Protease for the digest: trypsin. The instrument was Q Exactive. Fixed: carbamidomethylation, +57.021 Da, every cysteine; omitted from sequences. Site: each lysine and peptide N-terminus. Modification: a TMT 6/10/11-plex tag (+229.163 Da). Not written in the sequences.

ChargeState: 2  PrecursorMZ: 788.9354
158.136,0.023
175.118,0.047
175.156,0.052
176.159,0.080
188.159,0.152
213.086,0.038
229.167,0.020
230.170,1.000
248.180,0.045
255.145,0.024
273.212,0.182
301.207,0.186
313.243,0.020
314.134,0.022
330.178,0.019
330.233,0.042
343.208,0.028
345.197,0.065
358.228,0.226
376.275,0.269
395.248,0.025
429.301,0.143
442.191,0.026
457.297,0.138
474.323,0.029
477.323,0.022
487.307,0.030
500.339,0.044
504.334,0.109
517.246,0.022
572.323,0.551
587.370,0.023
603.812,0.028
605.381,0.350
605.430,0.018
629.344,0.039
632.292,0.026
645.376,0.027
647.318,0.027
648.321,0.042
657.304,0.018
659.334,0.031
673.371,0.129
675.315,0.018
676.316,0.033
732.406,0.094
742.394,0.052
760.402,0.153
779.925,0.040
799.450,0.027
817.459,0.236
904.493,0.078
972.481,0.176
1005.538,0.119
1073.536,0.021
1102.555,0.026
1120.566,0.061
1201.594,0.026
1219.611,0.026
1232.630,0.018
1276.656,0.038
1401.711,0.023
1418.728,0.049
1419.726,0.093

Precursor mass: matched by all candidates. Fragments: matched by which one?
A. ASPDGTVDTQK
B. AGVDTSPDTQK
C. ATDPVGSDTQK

B (AGVDTSPDTQK).

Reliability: confident
Fragment annotation:
213.086 internal-PD
230.170 intact tag
273.212 a1
301.207 b1
314.134 internal-PDT
330.233 a2
358.228 b2
376.275 y1
429.301 a3
442.191 internal-PDTQ
457.297 b3
487.307 y2-NH3
504.334 y2
572.323 b4
587.370 y3-H2O
605.381 y3
645.376 a5
673.371 b5
732.406 a6
742.394 b6-H2O
760.402 b6
779.925 prec-H2O++
799.450 y5-H2O
817.459 y5
904.493 y6
972.481 b8
1005.538 y7
1073.536 b9
1102.555 y8-H2O
1120.566 y8
1201.594 b10
1276.656 y10